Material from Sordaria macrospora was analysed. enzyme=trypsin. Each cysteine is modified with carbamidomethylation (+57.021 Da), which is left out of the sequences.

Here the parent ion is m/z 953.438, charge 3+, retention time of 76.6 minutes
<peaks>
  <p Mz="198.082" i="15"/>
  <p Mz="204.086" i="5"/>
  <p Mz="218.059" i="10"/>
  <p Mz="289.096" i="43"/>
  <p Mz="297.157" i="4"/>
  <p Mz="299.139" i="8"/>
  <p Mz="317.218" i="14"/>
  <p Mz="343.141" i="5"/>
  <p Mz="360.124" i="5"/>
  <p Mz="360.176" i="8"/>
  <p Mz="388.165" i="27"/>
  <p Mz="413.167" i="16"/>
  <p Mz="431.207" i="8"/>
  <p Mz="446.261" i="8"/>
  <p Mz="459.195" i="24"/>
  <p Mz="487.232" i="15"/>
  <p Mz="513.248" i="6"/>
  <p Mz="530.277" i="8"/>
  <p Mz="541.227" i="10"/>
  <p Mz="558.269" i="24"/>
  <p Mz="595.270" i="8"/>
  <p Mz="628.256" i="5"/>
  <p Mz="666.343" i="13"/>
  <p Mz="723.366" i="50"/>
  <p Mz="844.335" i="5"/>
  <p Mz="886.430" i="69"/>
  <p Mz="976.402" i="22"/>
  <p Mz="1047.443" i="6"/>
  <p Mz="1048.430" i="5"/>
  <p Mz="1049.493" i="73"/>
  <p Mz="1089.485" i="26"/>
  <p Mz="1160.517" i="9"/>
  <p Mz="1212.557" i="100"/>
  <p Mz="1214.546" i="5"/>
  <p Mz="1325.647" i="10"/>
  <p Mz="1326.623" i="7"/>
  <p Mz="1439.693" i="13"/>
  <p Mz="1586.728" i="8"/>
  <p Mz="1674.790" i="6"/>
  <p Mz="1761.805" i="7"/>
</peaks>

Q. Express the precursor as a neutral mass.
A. Take the m/z, subtract 1.00728, multiply what remains by 3, and you get 2857.292 Da.

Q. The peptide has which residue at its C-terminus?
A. Lysine [K].

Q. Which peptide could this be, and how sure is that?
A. GCAVVAPAEDQSSFNIYYYGGYEGLK
Reliability: 99%

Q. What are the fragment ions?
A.
- 218.06: b(2)
- 289.10: b(3)
- 317.22: y(3)
- 388.17: b(4)
- 413.17: int. PAED
- 446.26: y(4)
- 487.23: b(5)
- 530.28: a(6)
- 541.23: int. PAEDQ
- 558.27: b(6)
- 628.26: int. PAEDQS
- 666.34: y(6)
- 723.37: y(7)
- 886.43: y(8)
- 1049.49: y(9)
- 1212.56: y(10)
- 1325.65: y(11)
- 1439.69: y(12)

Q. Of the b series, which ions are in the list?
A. b2, b3, b4, b5 and b6.

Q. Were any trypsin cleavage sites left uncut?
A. No site was missed.